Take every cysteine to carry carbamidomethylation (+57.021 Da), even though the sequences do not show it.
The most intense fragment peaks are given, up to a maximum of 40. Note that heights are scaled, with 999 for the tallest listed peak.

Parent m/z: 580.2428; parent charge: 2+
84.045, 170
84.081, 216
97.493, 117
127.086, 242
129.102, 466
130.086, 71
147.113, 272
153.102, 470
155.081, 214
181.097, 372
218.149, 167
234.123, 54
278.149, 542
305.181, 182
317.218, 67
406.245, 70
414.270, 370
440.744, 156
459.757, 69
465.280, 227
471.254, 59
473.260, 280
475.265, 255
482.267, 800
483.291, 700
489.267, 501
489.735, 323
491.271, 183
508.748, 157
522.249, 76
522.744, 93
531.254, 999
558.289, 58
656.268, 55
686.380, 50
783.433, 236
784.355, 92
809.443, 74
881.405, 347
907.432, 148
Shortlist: {"T[+79.9663]PPKS[+79.9663]PSSAK": "98%"}
Matched intensity: 52%
Cleavages seen: 8 of 9
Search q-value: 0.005
Precursor neutral mass: 1158.471 Da
Residues whose order the peaks leave open: P6-S7
Ions assigned: precursor-H3PO4²⁺ at 531.254, b3-H3PO4 at 278.149, y5 at 489.267, y1-H2O at 129.102, b2-H3PO4 at 181.097, y8 at 881.405, y9²⁺ at 489.735, y1 at 147.113, y8-H3PO4 at 783.433, imm(K-NH3) at 84.081, y3 at 305.181, y2 at 218.149, y9-H3PO4²⁺ at 440.744, y7 at 784.355, y1-NH3 at 130.086, b4-H3PO4 at 406.245, y5-H2O at 471.254, y6-H3PO4 at 558.289, y6 at 656.268, y7-H3PO4 at 686.380

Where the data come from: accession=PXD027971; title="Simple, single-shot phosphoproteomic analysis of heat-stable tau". Organisms in this study: Macaca mulatta and Rattus norvegicus. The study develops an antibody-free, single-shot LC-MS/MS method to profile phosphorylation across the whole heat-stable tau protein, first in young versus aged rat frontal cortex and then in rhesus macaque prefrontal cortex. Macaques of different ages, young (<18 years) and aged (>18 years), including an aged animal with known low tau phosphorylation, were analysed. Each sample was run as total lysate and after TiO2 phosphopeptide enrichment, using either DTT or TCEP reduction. Conditions of this sample: material: dorsolateral prefrontal cortex; time: 15.5 years of age; age group: young; extract: heat-stable fraction, TiO2 phosphopeptide enrichment. For digestion, trypsin was used. Measurements were performed with Q Exactive as the instrument.